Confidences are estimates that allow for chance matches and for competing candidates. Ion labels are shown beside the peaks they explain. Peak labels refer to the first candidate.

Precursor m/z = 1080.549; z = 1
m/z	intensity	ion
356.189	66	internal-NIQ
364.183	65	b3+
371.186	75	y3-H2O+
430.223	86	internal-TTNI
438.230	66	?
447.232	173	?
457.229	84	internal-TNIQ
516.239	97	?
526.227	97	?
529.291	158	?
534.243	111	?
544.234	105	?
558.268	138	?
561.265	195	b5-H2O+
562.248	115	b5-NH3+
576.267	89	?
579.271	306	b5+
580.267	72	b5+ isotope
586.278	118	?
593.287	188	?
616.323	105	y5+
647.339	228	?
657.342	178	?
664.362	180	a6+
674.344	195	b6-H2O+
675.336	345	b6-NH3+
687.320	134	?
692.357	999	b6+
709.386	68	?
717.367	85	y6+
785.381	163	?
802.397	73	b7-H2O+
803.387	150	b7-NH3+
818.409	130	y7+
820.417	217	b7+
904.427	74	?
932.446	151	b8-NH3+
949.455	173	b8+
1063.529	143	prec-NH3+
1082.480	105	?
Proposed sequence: VYTTNIQEL 99%
Modifications: none; Molecular formula: C48H77N11O17; Calculated mass: 1079.5499 Da; Share of listed intensity explained: 64%; Cleavages seen: 7 of 8; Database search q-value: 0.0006; Species: Homo sapiens; Observed mass: 1079.542 Da; Order taken from the database: V1-Y2

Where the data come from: Taxonomy: Homo sapiens. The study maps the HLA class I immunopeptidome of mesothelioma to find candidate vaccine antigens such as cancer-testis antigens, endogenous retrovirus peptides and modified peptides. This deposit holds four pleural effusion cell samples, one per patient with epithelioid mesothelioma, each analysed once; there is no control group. Sample details: material: pleural effusion cells; clinical group: epithelioid malignant pleural mesothelioma; extract: HLA class I peptides (W6/32 immunoprecipitation). Prep note: protease digestion skipped. The instrument was Bruker Daltonics timsTOF series.